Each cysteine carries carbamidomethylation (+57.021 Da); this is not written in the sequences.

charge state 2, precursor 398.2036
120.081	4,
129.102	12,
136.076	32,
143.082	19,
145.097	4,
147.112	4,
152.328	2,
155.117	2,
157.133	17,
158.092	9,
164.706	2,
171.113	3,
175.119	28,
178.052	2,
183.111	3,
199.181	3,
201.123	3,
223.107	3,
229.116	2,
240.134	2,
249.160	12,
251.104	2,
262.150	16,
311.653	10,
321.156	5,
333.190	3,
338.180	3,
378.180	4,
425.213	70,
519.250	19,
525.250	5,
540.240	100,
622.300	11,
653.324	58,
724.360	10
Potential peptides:
1) AAIDSYR (confident, 99%)
Mods: none | Chemical formula: C34H54N10O12 | Precursor error: +0.5 ppm | Matched intensity: 71% | Bonds covered: 6 of 6 | Protein: Tenascin (TNC, P24821) | Position in protein: 918-924
Interpreted peaks:
120.081	4 [?],
129.102	12 [?],
136.076	32 [Y immonium],
143.082	19 [b2],
145.097	4 [?],
147.112	4 [?],
152.328	2 [?],
155.117	2 [?],
157.133	17 [?],
158.092	9 [y1-NH3],
164.706	2 [?],
171.113	3 [?],
175.119	28 [y1],
178.052	2 [?],
183.111	3 [?],
199.181	3 [?],
201.123	3 [int. ID-CO],
223.107	3 [int. SY-CO],
229.116	2 [int. ID],
240.134	2 [?],
249.160	12 [?],
251.104	2 [int. SY],
262.150	16 [?],
311.653	10 [?],
321.156	5 [y2-NH3],
333.190	3 [?],
338.180	3 [y2],
378.180	4 [?],
425.213	70 [y3],
519.250	19 [?],
525.250	5 [?],
540.240	100 [y4],
622.300	11 [?],
653.324	58 [y5],
724.360	10 [y6]

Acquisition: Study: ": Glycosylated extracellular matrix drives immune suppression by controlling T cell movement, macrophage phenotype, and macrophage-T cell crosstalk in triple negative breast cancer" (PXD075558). The origin of the sample is Homo sapiens. The protease used was trypsin. Tandem mass spectra were obtained on Q Exactive.